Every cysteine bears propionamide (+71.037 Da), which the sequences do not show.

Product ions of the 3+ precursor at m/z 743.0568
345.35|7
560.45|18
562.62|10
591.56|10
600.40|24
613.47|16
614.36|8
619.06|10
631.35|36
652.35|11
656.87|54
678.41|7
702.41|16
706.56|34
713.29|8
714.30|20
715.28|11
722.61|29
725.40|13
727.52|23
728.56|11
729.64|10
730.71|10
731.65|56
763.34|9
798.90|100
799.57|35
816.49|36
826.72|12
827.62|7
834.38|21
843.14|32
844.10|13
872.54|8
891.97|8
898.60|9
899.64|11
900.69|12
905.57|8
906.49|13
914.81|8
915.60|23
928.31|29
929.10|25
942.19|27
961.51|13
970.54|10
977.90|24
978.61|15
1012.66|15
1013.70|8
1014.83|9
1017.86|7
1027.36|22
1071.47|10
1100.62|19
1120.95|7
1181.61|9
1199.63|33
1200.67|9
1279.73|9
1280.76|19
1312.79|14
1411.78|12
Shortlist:
* LGDITQEDVEVIVNAANTGLR 0.99
Mass error: -0.3 ppm
Bond coverage: 11 of 20
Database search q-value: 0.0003
Residues whose order the peaks leave open: L1-D8, V9-E10, N17-T18
Peak labels: 345.35 y3 | 560.45 y5 | 631.35 y6 | 702.41 y7 | 816.49 y8 | 915.60 y9 | 678.41 y13^2 | 872.54 b8 | 1100.62 b10 | 1199.63 b11 | 1312.79 b12 | 656.87 b12^2 | 1411.78 b13 | 706.56 b13^2 | 763.34 b14^2 | 798.90 b15^2 | 834.38 b16^2 | 942.19 b18^2 | 970.54 b19^2 | 1027.36 b20^2 | 1181.61 b11-H2O | 591.56 b11-H2O^2 | 961.51 b19-H2O^2 | 600.40 b11^2 or a6 | 1200.67 b11 13C

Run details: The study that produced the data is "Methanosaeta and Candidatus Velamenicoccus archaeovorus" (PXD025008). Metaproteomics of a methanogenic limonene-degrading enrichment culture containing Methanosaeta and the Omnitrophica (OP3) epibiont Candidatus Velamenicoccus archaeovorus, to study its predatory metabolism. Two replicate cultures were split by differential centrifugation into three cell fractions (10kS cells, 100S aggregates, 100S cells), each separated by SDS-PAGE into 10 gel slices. Experimental condition: run type: fraction series; organism: Methanosaeta and Candidatus Velamenicoccus archaeovorus (enrichment culture); material: cells; medium: methanogenic medium with limonene as carbon source; extract: 10 000 S pellet (10kS cells); fraction: gel slice 10. Proteolytic enzyme: trypsin. Spectra from LTQ Orbitrap Velos, fragmentation method CID. MS2 resolution: low (0.5 m/z tolerance).